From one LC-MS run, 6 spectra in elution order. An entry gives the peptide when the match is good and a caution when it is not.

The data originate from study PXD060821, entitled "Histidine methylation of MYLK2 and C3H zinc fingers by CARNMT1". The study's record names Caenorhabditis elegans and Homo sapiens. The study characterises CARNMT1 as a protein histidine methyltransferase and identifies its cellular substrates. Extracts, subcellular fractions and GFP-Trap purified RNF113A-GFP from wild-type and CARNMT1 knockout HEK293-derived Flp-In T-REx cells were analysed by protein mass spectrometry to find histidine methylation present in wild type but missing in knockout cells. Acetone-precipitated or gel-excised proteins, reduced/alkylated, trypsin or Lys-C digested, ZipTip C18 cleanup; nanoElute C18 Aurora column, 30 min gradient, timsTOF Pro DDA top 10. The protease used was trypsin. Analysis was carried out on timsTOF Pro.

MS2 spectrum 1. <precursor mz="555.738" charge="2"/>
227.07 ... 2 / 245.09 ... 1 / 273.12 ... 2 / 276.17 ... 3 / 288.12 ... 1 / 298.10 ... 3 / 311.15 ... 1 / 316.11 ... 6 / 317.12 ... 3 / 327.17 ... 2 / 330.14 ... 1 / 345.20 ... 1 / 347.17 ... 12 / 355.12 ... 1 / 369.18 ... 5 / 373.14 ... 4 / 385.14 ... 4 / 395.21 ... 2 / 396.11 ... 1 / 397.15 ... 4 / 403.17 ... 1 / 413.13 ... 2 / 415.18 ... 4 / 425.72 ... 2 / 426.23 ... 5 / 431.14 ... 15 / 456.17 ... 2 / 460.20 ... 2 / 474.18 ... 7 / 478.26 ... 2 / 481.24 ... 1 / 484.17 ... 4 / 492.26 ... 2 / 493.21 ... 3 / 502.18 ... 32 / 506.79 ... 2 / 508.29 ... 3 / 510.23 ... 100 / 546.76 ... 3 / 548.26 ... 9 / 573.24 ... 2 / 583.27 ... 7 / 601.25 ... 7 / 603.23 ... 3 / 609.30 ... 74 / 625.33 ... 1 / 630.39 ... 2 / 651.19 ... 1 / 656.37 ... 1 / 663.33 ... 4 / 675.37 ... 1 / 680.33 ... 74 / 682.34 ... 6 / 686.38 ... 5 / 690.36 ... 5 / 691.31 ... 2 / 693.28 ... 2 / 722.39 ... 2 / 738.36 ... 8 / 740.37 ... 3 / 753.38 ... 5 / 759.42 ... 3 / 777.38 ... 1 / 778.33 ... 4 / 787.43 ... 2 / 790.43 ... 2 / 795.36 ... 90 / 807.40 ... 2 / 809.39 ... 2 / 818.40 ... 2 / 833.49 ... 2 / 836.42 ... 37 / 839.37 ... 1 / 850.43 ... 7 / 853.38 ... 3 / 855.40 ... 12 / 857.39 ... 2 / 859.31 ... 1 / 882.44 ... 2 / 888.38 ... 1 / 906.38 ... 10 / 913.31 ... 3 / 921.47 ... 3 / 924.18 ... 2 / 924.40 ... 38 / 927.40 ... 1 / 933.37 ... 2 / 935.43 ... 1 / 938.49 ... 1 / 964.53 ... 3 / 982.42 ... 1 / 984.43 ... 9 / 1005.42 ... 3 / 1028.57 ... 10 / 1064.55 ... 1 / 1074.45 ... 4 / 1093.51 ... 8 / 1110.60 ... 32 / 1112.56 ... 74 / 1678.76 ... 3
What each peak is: 347.17: y(3)+, 510.23: y(4)+, 609.30: y(5)+, 680.33: y(6)+, 795.36: y(7)+, 924.40: y(8)+, 316.11: b(3)+, 431.14: b(4)+, 502.18: b(5)+, 601.25: b(6)+, 273.12: y(2)-NH3+, 330.14: y(3)-NH3+, 493.21: y(4)-NH3+, 778.33: y(7)-NH3+, 906.38: y(8)-H2O+, 298.10: b(3)-H2O+, 413.13: b(4)-H2O+, 484.17: b(5)-H2O+, 288.12: a(3)+, 474.18: a(5)+
Candidates, best first:
1. DAEDAVYGRD 0.99
Elemental formula: C45H67N13O20
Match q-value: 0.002
Organism: Homo sapiens
Termini: one end was not made by the enzyme

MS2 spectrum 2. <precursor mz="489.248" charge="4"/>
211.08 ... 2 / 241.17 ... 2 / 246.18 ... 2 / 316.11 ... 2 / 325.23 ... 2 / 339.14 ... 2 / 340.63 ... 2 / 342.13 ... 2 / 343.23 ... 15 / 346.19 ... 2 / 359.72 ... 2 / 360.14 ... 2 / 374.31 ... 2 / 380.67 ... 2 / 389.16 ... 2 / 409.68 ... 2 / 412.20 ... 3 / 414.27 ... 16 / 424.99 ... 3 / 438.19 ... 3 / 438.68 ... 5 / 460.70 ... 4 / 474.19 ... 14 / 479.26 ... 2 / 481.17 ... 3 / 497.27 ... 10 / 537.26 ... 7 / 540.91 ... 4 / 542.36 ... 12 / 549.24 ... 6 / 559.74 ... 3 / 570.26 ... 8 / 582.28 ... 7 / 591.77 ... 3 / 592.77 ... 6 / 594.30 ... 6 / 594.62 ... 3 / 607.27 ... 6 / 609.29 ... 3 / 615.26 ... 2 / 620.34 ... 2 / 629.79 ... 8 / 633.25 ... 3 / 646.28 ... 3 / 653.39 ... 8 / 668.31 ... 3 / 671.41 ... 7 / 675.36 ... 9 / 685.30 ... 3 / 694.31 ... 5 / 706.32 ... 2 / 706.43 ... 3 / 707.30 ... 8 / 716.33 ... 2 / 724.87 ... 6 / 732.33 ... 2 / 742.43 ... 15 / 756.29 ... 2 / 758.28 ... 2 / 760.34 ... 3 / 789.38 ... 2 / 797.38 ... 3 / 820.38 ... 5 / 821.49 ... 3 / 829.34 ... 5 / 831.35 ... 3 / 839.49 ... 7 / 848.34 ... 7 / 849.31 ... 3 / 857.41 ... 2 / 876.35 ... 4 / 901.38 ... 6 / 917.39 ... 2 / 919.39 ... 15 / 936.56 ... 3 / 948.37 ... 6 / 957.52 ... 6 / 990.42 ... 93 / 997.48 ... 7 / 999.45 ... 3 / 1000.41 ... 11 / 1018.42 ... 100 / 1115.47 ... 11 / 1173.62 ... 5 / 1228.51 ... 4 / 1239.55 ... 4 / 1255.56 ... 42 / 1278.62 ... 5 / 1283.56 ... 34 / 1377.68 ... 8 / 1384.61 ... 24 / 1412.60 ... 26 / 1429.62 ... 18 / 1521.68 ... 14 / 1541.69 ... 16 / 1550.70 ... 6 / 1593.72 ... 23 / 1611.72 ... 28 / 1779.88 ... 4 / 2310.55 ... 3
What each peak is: 246.18: y(2)+, 343.23: y(3)+, 414.27: y(4)+, 542.36: y(5)+, 671.41: y(6)+, 742.43: y(7)+, 839.49: y(8)+, 936.56: y(9)+, 876.35: b(9)+, 1018.42: b(11)+, 1115.47: b(12)+, 1283.56: b(14)+, 1412.60: b(15)+, 1611.72: b(17)+, 653.39: y(6)-H2O+, 821.49: y(8)-H2O+, 1000.41: b(11)-H2O+, 1593.72: b(17)-H2O+, 797.38: b(17)-H2O++, 1255.56: a(14)+, 1384.61: a(15)+, 479.26: int PAAPAA, 497.27: int PAEKA
Candidates, best first:
1. S[+79.9663]ETAPAAPAAAPPAEKAPVK 0.40
2. SET[+79.9663]APAAPAAAPPAEKAPVK 0.15
3. something unlisted 0.45
The doubt is over which residue is modified.

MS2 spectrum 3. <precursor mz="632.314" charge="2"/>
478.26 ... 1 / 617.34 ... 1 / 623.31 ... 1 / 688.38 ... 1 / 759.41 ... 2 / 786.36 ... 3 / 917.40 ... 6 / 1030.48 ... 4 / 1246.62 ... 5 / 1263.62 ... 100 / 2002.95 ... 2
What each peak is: 478.26: y(4)+, 786.36: b(6)+, 917.40: b(7)+, 1030.48: b(8)+, 623.31: parent-H2O++, 1263.62: parent+
Candidates, best first:
1. [+42.0106]-LRDTEEMLSK 0.30
2. something unlisted 0.70

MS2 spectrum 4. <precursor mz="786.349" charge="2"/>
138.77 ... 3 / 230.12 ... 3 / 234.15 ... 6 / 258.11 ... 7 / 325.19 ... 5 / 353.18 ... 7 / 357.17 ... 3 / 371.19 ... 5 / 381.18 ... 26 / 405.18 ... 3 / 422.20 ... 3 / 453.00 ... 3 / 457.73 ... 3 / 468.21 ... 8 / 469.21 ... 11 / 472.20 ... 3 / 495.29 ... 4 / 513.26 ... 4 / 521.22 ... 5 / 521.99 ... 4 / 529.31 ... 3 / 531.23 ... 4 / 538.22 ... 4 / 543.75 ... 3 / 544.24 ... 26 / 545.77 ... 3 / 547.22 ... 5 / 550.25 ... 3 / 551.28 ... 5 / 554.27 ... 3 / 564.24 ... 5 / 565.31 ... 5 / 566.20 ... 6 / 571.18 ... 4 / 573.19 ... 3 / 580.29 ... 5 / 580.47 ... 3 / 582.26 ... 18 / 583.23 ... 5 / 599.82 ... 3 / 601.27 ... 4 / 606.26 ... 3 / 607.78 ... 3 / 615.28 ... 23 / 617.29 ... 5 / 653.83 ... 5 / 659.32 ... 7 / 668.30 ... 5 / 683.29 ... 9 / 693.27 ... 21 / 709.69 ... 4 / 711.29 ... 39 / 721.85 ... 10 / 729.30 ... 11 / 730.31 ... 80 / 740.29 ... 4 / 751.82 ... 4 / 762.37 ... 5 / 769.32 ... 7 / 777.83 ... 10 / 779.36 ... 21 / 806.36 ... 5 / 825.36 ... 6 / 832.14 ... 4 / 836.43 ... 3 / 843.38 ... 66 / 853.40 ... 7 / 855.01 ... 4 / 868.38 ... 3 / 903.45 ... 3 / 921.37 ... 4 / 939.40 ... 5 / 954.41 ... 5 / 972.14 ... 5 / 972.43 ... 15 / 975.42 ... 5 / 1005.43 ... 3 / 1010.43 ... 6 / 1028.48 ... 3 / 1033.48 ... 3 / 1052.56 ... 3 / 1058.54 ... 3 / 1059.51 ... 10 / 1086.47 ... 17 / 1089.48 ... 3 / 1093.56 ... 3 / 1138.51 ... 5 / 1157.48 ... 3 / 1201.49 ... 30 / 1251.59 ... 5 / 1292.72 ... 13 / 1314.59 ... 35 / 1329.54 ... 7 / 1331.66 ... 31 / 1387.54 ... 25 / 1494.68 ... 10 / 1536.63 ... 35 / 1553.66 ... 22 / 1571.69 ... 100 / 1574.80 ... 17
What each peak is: 234.15: y(2)+, 381.18: y(3)+, 544.24: y(4)+, 615.28: y(5)+, 730.31: y(6)+, 843.38: y(7)+, 422.20: y(7)++, 972.43: y(8)+, 1086.47: y(9)+, 543.75: y(9)++, 1201.49: y(10)+, 601.27: y(10)++, 1314.59: y(11)+, 258.11: b(2)+, 371.19: b(3)+, 729.30: b(6)+, 551.28: y(5)-CH4SO+, 954.41: y(8)-H2O+, 353.18: b(3)-H2O+, 468.21: b(4)-H2O+, 582.26: b(5)-H2O+, 583.23: b(5)-NH3+, 711.29: b(6)-H2O+, 825.36: b(7)-NH3+, 939.40: b(8)-H2O+, 1010.43: b(9)-H2O+, 230.12: a(2)+, 777.83: parent-NH3++, 1571.69: parent+
Candidates, best first:
1. EQLDNQ[+0.9840]LDAYM[+15.9949]SK 0.98
Elemental formula: C65H102N16O27S
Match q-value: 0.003
Organism: Homo sapiens

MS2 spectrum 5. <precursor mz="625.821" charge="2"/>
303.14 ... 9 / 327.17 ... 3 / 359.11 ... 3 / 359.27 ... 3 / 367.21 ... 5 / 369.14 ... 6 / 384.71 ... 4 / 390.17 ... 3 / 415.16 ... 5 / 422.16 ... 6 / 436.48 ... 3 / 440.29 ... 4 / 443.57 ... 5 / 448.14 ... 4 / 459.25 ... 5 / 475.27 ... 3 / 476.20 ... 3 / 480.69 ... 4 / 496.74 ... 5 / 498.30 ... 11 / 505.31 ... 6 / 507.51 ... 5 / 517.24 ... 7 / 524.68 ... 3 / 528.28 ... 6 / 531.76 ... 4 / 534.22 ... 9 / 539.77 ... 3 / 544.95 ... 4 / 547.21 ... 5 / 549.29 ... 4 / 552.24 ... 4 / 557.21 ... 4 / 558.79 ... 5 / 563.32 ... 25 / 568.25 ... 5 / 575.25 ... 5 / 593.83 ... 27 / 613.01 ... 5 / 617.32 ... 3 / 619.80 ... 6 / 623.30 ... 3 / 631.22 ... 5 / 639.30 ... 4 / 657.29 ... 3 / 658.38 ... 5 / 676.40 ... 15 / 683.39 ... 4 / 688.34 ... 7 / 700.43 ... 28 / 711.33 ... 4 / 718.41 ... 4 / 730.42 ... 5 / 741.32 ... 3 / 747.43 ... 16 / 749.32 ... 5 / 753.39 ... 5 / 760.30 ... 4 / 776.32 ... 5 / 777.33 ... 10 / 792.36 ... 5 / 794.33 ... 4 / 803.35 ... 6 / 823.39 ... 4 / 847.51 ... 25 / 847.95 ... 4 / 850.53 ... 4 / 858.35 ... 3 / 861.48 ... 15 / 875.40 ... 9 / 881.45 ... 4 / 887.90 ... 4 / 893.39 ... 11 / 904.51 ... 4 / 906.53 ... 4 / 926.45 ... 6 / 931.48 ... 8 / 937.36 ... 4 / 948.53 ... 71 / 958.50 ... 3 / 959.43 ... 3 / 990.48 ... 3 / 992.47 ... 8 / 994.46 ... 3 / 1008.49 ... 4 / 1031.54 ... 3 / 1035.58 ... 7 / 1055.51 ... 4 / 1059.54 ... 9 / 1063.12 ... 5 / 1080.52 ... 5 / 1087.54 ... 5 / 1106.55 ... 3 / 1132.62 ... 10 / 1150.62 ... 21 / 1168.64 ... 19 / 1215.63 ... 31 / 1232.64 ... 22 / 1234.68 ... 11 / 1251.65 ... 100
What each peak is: 563.32: y(5)+, 676.40: y(6)+, 747.43: y(7)+, 861.48: y(8)+, 303.14: b(2)+, 390.17: b(3)+, 575.25: b(5)+, 688.34: b(6)+, 658.38: y(6)-H2O+, 931.48: y(9)-NH3+, 1031.54: y(10)-CH4SO+, 539.77: y(10)-NH3++, 593.83: parent-CH4SO++, 617.32: parent-NH3++
Candidates, best first:
1. [+42.0106]-LM[+15.9949]SNALSTVTR 0.40
2. something unlisted 0.60

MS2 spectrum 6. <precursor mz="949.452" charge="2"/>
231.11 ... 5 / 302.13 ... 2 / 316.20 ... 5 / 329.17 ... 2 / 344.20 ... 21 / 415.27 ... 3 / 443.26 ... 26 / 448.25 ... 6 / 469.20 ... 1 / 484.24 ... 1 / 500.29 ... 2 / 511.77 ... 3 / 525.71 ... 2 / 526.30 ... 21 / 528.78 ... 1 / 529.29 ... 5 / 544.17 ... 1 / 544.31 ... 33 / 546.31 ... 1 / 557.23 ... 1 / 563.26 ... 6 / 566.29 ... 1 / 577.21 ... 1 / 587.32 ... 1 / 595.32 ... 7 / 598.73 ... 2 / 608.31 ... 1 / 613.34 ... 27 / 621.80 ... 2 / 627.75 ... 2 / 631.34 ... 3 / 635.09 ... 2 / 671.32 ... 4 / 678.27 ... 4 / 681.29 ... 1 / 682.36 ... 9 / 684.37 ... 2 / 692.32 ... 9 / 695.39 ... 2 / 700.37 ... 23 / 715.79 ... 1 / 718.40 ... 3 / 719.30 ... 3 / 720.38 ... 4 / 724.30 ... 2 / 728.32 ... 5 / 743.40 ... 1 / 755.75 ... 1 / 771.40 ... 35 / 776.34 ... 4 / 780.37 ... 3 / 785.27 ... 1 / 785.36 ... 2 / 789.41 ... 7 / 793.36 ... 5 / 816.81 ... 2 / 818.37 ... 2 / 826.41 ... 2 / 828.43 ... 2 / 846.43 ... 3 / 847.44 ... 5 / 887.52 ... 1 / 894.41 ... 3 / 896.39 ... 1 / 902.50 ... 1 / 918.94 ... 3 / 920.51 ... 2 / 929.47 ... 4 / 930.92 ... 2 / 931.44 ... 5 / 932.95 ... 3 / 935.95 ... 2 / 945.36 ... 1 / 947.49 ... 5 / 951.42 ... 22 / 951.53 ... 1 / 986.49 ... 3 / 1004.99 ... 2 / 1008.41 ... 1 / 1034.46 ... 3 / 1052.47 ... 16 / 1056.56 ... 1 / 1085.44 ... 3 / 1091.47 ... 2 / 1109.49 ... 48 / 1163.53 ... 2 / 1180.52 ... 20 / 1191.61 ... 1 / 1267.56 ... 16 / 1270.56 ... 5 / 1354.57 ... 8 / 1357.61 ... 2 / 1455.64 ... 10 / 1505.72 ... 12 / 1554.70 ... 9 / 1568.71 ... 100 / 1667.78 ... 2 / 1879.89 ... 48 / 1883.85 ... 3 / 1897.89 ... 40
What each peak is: 448.25: y(4)+, 692.32: y(6)+, 793.36: y(7)+, 894.41: y(8)+, 951.42: y(9)+, 1052.47: y(10)+, 1109.49: y(11)+, 1180.52: y(12)+, 1267.56: y(13)+, 1354.57: y(14)+, 1455.64: y(15)+, 728.32: y(15)++, 1554.70: y(16)+, 1667.78: y(17)+, 231.11: b(2)+, 344.20: b(3)+, 443.26: b(4)+, 544.31: b(5)+, 631.34: b(6)+, 789.41: b(8)+, 846.43: b(9)+, 947.49: b(10)+, 776.34: y(7)-NH3+, 1034.46: y(10)-H2O+, 1091.47: y(11)-H2O+, 1163.53: y(12)-NH3+, 526.30: b(5)-H2O+, 613.34: b(6)-H2O+, 700.37: b(7)-H2O+, 771.40: b(8)-H2O+, 828.43: b(9)-H2O+, 929.47: b(10)-H2O+, 986.49: b(11)-H2O+, 316.20: a(3)+, 415.27: a(4)+, 1897.89: parent+, 302.13: int TEA
Candidates, best first:
1. [+26.0157]-FGIVTSSAGTGTTEDTEAK 0.85
2. something unlisted 0.15
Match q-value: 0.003
Organism: Homo sapiens